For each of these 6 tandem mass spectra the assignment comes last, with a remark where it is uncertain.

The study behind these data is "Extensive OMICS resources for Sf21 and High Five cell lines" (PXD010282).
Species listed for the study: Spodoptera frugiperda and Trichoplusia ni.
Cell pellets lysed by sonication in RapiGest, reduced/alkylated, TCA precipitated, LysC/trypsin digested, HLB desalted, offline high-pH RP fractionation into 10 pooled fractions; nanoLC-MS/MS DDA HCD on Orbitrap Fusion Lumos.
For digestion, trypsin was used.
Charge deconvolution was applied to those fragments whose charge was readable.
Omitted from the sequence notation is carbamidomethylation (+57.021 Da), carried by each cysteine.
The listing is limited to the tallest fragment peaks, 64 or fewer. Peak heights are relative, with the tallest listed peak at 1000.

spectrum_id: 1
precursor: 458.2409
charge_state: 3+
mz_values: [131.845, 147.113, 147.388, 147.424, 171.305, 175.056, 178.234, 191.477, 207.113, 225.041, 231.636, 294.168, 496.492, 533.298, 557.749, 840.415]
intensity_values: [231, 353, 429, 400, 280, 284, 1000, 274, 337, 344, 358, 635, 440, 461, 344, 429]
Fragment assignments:
840.42 → y7
294.17 → b2 +RH
231.64 → b4++ +PA
533.30 → b5 +A
Interpretation: RHPAAPQDLPDR, probability 55%

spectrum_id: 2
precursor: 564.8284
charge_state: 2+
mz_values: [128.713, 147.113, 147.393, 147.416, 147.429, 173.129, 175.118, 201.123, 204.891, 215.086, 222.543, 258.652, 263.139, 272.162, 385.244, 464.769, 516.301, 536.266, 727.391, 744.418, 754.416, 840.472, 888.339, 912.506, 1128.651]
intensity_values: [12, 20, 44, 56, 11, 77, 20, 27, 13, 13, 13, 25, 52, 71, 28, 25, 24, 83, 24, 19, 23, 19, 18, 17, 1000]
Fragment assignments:
175.12 → y1 +R
516.30 → y4 +ANR
744.42 → y6 +ID
464.77 → y8++ +AL
201.12 → b2 +SI
272.16 → b3 +A
385.24 → b4 +L
727.39 → y6-NH3
840.47 → y7-NH3
173.13 → a2
1128.65 → parent
Interpretation: SIALIDANRR, probability 90%
Calculated monoisotopic mass: 1127.6411 Da | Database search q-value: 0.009 | From protein: Uncharacterized protein LOC113504249 (LOC113504249, A0A7E5WNC8)

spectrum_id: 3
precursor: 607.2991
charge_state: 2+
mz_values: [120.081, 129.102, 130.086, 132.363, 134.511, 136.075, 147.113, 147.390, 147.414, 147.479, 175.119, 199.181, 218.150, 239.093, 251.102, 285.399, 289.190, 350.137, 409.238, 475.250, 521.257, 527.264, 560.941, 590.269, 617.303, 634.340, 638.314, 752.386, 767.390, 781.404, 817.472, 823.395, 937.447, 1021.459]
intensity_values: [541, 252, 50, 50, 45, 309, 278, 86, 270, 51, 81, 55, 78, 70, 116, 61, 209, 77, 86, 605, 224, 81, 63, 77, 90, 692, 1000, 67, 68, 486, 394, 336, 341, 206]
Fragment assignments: none made
Interpretation: no peptide assigned

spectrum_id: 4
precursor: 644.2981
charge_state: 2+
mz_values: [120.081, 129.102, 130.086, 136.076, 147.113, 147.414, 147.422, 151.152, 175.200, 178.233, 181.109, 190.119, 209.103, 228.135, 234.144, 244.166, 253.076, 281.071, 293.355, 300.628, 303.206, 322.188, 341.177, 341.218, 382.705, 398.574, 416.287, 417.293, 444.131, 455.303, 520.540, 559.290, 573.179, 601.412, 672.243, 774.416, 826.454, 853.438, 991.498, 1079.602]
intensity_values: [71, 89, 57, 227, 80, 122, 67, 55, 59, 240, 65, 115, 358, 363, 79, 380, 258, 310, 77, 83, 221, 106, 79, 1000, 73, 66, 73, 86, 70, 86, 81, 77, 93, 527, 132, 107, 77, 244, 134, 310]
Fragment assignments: none made
Interpretation: unassigned

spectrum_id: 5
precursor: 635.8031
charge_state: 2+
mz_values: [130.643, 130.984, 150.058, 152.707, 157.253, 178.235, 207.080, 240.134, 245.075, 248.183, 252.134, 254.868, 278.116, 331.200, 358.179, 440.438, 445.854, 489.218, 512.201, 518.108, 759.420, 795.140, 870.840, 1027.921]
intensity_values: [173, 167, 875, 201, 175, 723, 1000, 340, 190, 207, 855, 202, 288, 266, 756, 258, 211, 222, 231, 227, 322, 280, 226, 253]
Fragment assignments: none made
Interpretation: no confident match

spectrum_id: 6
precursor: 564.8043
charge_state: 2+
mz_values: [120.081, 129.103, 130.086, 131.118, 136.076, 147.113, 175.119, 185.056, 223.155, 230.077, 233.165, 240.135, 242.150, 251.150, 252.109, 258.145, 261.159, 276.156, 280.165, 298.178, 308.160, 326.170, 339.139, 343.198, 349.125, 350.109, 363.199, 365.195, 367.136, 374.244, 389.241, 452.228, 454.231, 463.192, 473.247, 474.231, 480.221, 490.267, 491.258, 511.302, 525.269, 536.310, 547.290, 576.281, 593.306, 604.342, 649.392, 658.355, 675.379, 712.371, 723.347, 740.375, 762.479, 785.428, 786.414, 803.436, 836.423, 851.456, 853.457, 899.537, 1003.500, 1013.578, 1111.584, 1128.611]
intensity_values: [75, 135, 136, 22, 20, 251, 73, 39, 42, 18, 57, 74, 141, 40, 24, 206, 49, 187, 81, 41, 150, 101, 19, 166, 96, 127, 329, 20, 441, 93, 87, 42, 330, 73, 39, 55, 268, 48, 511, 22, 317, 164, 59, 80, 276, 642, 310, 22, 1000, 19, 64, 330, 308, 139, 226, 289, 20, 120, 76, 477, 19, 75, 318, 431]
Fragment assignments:
147.11 → y1 +K
276.16 → y2 +E
389.24 → y3 +I
536.31 → y4 +F
649.39 → y5 +I
762.48 → y6 +I
899.54 → y7 +H
1013.58 → y8 +N
230.08 → b2 +DN
367.14 → b3 +H
480.22 → b4 +I
593.31 → b5 +I
740.38 → b6 +F
853.46 → b7 +I
129.10 → y1-H2O
130.09 → y1-NH3
258.15 → y2-H2O
349.13 → b3-H2O
350.11 → b3-NH3
463.19 → b4-NH3
576.28 → b5-NH3
723.35 → b6-NH3
339.14 → a3
452.23 → a4
1128.61 → parent
365.20 → internal-NHI
374.24 → internal-IIF
511.30 → internal-HIIF
120.08 → immonium F
Interpretation: DNHIIFIEK, probability 99%
Calculated monoisotopic mass: 1127.5975 Da | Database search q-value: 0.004 | From protein: Transmembrane protein 87A (LOC113497279, A0A7E5VW43)